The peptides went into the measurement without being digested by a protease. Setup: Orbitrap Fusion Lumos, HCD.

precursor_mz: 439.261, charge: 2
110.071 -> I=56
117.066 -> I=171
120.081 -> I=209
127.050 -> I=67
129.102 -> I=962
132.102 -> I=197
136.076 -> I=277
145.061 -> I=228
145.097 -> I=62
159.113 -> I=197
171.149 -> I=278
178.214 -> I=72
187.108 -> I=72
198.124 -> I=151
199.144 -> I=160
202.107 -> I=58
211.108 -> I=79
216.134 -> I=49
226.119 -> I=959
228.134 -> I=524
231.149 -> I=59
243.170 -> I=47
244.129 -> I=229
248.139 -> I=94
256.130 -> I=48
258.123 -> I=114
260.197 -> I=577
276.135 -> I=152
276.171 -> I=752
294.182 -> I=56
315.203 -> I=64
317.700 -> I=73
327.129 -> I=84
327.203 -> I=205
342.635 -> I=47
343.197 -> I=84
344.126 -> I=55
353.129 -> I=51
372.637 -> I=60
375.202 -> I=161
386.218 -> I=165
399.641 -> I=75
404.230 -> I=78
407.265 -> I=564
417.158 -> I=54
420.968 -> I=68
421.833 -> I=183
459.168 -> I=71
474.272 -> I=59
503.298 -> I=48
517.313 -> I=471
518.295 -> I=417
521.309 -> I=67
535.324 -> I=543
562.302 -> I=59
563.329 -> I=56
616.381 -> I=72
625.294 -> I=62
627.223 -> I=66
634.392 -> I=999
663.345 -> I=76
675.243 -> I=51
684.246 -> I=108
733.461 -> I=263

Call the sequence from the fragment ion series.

The precursor has m/z 439.261 and charge 2+, which gives a neutral mass of 876.507 Da.

The y-ion series, read from the C-terminus, with a start of 19.018 (water plus a proton):
y1 132.102: +113.084 = L/I
y2 260.197: +128.095 = K
y3 407.265: +147.068 = F
y4 535.324: +128.059 = Q
y5 634.392: +99.068 = V
y6 733.461: +99.069 = V
Subtract the last y ion from the whole peptide (MH+): 144.05 = a gap, perhaps G + S

Start at 1.007 (a proton) and follow the b series from the N-terminus:
b2 145.061: +144.054 = a gap, perhaps G + S
b3 244.129: +99.068 = V
b4 343.197: +99.068 = V

Sequence with mass gaps: [144.054]VVQFKL. Each L may be isoleucine.

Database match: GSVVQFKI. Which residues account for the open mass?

- GS: calculated 144.053, observed 144.054
Its calculated mass is 876.507 Da, and the precursor gives 876.507.

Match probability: 99%
Assigned peaks: 634.392 -> y5, 226.119 -> b3-H2O, 276.171 -> internal-FK, 260.197 -> y2, 407.265 -> y3, 535.324 -> y4, 228.134 -> internal-VQ, 517.313 -> y4-H2O, 518.295 -> y4-NH3, 171.149 -> internal-VV-CO, 733.461 -> y6, 244.129 -> b3, 145.061 -> b2, 120.081 -> immonium F, 327.203 -> internal-VVQ, 159.113 -> internal-SV-CO, 132.102 -> y1, 117.066 -> a2, 375.202 -> internal-VQF, 199.144 -> internal-VV, 276.135 -> internal-QF, 248.139 -> internal-QF-CO, 343.197 -> b4, 404.230 -> internal-QFK, 317.700 -> y5(2+), 187.108 -> internal-SV, 127.050 -> b2-H2O, 315.203 -> a4, 474.272 -> internal-VVQF, 216.134 -> a3, 503.298 -> internal-VQFK, 243.170 -> y2-NH3